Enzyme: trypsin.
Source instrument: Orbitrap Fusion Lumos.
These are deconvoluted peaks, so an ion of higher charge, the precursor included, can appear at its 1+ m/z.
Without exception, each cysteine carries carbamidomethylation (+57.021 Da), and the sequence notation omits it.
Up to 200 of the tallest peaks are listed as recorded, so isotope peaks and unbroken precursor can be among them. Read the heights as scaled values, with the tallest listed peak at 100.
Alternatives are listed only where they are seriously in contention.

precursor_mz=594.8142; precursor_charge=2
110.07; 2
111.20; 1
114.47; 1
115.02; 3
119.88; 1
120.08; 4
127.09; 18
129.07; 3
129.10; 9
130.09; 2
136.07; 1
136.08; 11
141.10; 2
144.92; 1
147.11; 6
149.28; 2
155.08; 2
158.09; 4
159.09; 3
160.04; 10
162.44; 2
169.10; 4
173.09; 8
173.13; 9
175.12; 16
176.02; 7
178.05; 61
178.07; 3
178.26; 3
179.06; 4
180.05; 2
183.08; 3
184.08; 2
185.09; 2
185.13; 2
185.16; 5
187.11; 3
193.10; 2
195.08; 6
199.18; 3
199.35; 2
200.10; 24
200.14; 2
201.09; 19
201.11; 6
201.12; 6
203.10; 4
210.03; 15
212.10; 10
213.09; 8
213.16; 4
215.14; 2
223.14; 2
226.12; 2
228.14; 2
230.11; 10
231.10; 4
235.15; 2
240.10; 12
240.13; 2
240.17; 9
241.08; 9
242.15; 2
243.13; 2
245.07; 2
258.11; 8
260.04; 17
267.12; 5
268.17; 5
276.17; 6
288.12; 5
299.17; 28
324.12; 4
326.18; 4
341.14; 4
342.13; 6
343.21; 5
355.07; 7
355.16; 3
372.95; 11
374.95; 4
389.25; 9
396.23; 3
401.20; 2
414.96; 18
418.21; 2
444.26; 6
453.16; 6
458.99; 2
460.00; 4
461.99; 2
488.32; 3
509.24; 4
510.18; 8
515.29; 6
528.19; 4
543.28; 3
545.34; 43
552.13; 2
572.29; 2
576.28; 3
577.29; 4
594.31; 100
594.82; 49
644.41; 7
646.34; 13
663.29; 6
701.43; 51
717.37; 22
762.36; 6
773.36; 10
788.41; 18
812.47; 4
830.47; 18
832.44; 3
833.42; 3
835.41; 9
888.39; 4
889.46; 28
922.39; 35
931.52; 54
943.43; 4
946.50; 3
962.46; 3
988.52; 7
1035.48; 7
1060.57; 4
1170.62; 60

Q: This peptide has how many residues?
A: 11 amino acid residues.

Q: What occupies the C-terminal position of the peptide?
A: R, that is, arginine.

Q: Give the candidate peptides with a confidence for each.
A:
  QETEGVGVITR [almost certain]

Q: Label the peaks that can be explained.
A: 158.09 -> y1-NH3; 175.12 -> y1; 230.11 -> a2; 240.10 -> b2-H2O; 241.08 -> b2-NH3; 258.11 -> b2; 276.17 -> y2; 288.12 -> internal TEG; 341.14 -> b3-H2O; 342.13 -> b3-NH3; 389.25 -> y3; 488.32 -> y4; 528.19 -> b5-NH3; 545.34 -> y5; 644.41 -> y6; 701.43 -> y7; 812.47 -> y8-H2O; 830.47 -> y8; 931.52 -> y9; 1060.57 -> y10